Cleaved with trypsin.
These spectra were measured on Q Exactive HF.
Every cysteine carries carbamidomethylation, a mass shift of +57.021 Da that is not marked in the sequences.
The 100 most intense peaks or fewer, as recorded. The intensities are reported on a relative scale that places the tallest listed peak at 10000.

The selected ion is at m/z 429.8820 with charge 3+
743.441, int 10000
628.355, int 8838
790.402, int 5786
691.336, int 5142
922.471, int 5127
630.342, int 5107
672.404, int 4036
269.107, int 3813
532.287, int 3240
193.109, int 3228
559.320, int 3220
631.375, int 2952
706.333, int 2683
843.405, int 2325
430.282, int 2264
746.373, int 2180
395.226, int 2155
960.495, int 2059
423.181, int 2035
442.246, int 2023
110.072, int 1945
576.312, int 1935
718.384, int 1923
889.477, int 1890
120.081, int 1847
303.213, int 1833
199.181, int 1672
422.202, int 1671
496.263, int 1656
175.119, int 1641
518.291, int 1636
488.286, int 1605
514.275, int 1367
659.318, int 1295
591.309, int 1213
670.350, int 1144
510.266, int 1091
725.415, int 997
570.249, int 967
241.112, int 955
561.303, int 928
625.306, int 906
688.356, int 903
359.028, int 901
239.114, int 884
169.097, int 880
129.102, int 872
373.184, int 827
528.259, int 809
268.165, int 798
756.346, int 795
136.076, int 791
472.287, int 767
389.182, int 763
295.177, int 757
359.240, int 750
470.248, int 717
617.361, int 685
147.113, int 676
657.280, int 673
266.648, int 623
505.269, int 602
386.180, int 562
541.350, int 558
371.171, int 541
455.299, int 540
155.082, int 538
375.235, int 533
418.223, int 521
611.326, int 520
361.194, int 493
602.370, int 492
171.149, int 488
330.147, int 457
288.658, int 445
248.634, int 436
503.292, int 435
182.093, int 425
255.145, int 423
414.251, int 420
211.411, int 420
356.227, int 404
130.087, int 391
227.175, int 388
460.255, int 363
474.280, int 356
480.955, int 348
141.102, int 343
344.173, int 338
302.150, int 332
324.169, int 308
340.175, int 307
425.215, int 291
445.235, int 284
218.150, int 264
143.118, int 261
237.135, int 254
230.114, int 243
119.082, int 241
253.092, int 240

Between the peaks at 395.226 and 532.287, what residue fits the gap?
The separation is 137.061, consistent with histidine (H) at residue mass 137.059.

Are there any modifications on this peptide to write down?
No modification to report.

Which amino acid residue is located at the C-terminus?
K = lysine.

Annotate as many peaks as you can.
147.113 is y1 +K; 395.226 is y3 +TF; 532.287 is y4 +H; 266.648 is y4 2+; 718.384 is y6 +SV; 922.471 is y8 +GF; 510.266 is y9 2+ +P; 269.107 is b2 +HM; 423.181 is b4 +PG; 570.249 is b5 +F; 657.280 is b6 +S; 756.346 is b7 +V; 129.102 is y1-H2O; 130.087 is y1-NH3; 514.275 is y4-H2O; 241.112 is a2; 302.150 is internal PGF; 324.169 is internal SVH; 386.180 is internal HTF; 389.182 is internal PGFS; 425.215 is internal SVHT; 625.306 is internal PGFSVH; 110.072 is H immonium; 120.081 is F immonium

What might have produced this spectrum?
HMPGFSVHTFK [firm, 99%]

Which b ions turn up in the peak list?
b2, b4, b5, b6 and b7.

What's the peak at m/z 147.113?
The annotation at m/z 147.113 is y1, which stands for the last residue (K), charge 1+.

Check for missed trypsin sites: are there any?
Zero missed sites.